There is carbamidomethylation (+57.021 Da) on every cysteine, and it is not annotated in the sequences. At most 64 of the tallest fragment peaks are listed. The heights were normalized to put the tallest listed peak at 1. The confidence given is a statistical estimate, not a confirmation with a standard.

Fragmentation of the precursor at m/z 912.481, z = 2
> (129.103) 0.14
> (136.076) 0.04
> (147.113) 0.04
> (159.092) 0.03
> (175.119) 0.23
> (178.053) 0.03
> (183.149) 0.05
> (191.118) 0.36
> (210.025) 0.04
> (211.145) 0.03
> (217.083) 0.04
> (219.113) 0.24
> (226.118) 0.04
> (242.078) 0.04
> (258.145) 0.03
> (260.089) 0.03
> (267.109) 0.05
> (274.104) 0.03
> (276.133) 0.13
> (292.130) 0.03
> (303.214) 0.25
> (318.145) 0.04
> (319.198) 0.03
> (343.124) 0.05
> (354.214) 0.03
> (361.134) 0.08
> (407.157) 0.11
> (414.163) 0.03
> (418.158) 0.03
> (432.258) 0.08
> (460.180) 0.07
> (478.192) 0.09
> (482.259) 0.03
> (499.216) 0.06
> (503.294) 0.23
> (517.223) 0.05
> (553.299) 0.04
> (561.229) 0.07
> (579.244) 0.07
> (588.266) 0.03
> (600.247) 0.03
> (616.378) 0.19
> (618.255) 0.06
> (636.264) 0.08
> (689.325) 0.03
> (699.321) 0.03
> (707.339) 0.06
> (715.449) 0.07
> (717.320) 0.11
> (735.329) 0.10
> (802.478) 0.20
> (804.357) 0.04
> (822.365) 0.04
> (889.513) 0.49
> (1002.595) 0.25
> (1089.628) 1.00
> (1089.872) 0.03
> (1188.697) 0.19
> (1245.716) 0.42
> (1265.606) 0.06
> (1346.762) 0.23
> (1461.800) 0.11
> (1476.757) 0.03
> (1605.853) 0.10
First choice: AFGSDTGVSLSSVIAEKR (prob. 99%)
Mods: none | Formula: C78H130N22O28 | Matched intensity: 84% | Backbone bonds with an ion: 16 of 17 | Neutral mass: 1822.947 Da | Stretches of unproven order: A1-F2
Assignments: [(175.119, "y(1)"), (303.214, "y(2)"), (432.258, "y(3)"), (503.294, "y(4)"), (616.378, "y(5)"), (715.449, "y(6)"), (802.478, "y(7)"), (889.513, "y(8)"), (1002.595, "y(9)"), (1089.628, "y(10)"), (1188.697, "y(11)"), (1245.716, "y(12)"), (1346.762, "y(13)"), (1461.800, "y(14)"), (1605.853, "y(16)"), (219.113, "b(2)"), (276.133, "b(3)"), (478.192, "b(5)"), (579.244, "b(6)"), (636.264, "b(7)"), (735.329, "b(8)"), (822.365, "b(9)"), (460.180, "b(5)-H2O"), (561.229, "b(6)-H2O"), (618.255, "b(7)-H2O"), (717.320, "b(8)-H2O"), (804.357, "b(9)-H2O"), (191.118, "a(2)"), (707.339, "a(8)"), (217.083, "internal-DT"), (242.078, "internal-GSD-H2O"), (258.145, "internal-EK"), (260.089, "internal-GSD"), (274.104, "internal-DTG"), (292.130, "internal-FGS"), (361.134, "internal-GSDT"), (407.157, "internal-FGSD")]

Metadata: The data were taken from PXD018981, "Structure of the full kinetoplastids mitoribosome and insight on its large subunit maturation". Species listed for the study: Leishmania tarentolae and Trypanosoma cruzi cruzi. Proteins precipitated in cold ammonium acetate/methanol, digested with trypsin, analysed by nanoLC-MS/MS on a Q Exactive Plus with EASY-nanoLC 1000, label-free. Protease: trypsin. Note that fragmentation was by HCD.